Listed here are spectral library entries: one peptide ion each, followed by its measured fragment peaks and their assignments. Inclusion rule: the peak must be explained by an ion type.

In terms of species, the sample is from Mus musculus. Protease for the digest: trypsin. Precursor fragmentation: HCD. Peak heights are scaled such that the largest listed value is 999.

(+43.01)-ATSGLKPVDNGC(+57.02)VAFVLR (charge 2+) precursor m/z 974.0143
120.081=32 [imm F]
158.092=13 [y1-NH3]
175.119=74 [y1]
213.161=11 [VL internal]
216.098=54 [b2]
242.186=49 [LK internal]
285.119=40 [b3-H2O]
288.203=17 [y2]
342.141=342 [b4-H2O]
359.192=32 [TSGL internal]
360.151=220 [b4]
387.271=12 [y3]
473.236=47 [b5]
534.341=14 [y4]
605.379=28 [y5]
622.284=14 [b12^2]
673.843=14 [y12^2]
737.895=84 [y13^2]
912.478=11 [b9]
916.987=15 [y17^2]
965.497=70 [precursor-NH3^2]
1035.540=138 [y9]
1150.572=84 [y10]
1249.636=40 [y11]
1329.659=34 [y12-NH3]
1346.689=999 [y12]
1474.783=97 [y13]
Estimated confidence: 0.90

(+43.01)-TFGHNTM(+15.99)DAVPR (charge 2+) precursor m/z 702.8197
110.072=972 [imm H]
120.081=436 [imm F]
145.061=83 [b1]
158.092=71 [y1-NH3]
167.093=285 [GH-CO internal]
175.119=379 [y1]
195.088=293 [GH internal]
252.109=262 [HN internal]
255.145=307 [y2-NH3]
272.172=873 [y2]
274.119=115 [b2-H2O]
371.240=99 [y3]
442.276=924 [y4]
458.215=125 [a4]
486.210=221 [b4]
496.749=276 [y9-CH4SO^2]
525.261=128 [y10-CH4SO^2]
528.750=257 [y9^2]
557.256=140 [y10^2]
557.305=80 [y5]
600.254=83 [b5]
630.796=76 [y11^2]
741.389=483 [y7-CH4SO]
805.389=285 [y7]
855.431=999 [y8-CH4SO]
919.430=569 [y8]
992.495=254 [y9-CH4SO]
1049.516=311 [y10-CH4SO]
1113.511=86 [y10]
Estimated confidence: 0.90

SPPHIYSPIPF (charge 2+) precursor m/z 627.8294
110.072=41 [imm H]
120.081=50 [imm F]
136.076=75 [imm Y]
157.097=28 [a2]
166.086=18 [y1]
185.092=26 [b2]
235.119=57 [PH internal]
263.139=999 [y2]
264.133=31 [b3-H2O]
282.146=16 [b3]
332.171=20 [PPH internal]
348.203=22 [PHI internal]
391.208=17 [a4]
419.204=94 [b4]
445.255=36 [PPHI internal]
504.292=68 [a5]
514.278=27 [b5-H2O]
532.288=134 [b5]
598.299=21 [PHIYS internal]
608.320=30 [PPHIY internal]
667.357=28 [a6]
677.342=55 [b6-H2O]
695.351=121 [b6]
754.389=17 [a7]
764.371=64 [b7-H2O]
782.383=119 [b7]
861.426=32 [b8-H2O]
879.438=51 [b8]
964.526=56 [a9]
974.509=44 [b9-H2O]
992.521=136 [b9]
Estimated confidence: 0.99